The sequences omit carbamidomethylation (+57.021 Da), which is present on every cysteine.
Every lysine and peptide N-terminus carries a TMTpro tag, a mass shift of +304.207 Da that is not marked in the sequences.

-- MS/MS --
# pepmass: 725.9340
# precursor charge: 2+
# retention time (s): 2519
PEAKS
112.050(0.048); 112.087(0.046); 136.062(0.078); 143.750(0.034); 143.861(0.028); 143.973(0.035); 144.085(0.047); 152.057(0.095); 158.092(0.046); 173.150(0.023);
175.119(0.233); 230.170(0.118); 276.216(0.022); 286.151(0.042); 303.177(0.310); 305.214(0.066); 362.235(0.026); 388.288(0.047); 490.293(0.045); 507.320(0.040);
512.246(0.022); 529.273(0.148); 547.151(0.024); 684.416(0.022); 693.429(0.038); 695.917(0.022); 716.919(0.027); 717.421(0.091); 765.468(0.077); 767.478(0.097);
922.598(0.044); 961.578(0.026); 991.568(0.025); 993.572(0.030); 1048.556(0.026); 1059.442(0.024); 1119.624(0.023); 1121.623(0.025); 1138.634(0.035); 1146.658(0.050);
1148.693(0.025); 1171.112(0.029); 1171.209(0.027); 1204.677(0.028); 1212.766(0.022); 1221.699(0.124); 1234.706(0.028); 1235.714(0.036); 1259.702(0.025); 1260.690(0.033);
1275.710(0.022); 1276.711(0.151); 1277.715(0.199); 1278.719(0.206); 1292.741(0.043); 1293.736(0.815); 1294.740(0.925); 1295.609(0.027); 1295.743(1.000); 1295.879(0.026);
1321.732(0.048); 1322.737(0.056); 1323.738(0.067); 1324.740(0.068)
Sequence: GQKPEQR (95%)
Mods: only the fixed ones
Calculated mass: 1449.8549 Da
Cleavages seen: 5 of 6
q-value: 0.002
Source protein: Histone H1.10 (H1-10, Q92522)
Order not fixed by the main ion series: P4-E5
Assignments: 112.087 R-NH3 immonium | 158.092 y1-NH3 | 175.119 y1 | 286.151 y2-NH3 | 303.177 y2 | 305.214 cleaved tag | 362.235 b1 | 490.293 b2 | 512.246 y4-NH3 | 529.273 y4 | 717.421 precursor-NH3 2+ | 922.598 b3 | 961.578 y5 | 1148.693 b5

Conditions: The sample is from Homo sapiens. Proteins were cut into peptides with trypsin. Fragment spectra were generated by HCD and measured on Orbitrap Exploris 480.